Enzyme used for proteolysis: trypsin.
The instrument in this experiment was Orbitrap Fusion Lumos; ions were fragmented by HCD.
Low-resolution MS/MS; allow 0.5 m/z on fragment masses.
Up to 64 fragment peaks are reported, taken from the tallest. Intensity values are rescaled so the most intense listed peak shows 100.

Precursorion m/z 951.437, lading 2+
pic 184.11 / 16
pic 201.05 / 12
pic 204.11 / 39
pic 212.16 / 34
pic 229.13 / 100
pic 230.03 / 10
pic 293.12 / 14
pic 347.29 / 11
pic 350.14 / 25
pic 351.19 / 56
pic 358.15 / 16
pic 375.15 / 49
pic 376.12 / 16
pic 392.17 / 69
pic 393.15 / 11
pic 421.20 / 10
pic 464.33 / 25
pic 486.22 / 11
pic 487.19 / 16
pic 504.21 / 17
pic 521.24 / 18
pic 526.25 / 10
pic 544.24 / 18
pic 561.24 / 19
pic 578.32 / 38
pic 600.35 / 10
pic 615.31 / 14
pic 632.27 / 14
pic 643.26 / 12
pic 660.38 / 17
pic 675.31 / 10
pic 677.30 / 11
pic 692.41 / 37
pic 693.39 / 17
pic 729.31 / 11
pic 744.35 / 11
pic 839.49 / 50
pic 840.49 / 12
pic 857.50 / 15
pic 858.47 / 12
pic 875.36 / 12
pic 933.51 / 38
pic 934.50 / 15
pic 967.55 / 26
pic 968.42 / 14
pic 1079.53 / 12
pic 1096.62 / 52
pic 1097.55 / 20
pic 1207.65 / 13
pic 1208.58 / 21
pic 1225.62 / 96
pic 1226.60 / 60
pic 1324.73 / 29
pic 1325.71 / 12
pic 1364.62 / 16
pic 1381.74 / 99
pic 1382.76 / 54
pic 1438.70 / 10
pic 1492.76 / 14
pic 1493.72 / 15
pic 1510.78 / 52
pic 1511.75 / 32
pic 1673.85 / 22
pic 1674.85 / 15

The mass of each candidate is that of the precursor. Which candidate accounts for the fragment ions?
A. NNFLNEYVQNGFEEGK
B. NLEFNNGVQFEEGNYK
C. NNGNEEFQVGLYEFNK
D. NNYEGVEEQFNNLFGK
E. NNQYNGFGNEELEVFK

Answer: D

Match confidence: 0.99
Labelled peaks: a2 (201.05), y2 (204.11), b2-NH3 (212.16), b2 (229.13), y3 (351.19), b3-NH3 (375.15), b3-NH3 isotope (376.12), b3 (392.17), b3 isotope (393.15), y4 (464.33), b4-NH3 (504.21), b4 (521.24), b5-NH3 (561.24), y5 or b5 (578.32), b6-NH3 (660.38), y6-NH3 (675.31), b6 (677.30), y6 (692.41), y6 isotope (693.39), y7 (839.49), y7 isotope (840.49), y8 (967.55), y8 isotope (968.42), y9-NH3 (1079.53), y9 (1096.62), y9 isotope (1097.55), y10-H2O (1207.65), y10-NH3 (1208.58), y10 (1225.62), y10 isotope (1226.60), y11 (1324.73), y11 isotope (1325.71), y12-NH3 (1364.62), y12 (1381.74), y12 isotope (1382.76), b12 (1438.70), y13-H2O (1492.76), y13-NH3 (1493.72), y13 (1510.78), y13 isotope (1511.75), y14 (1673.85), y14 isotope (1674.85)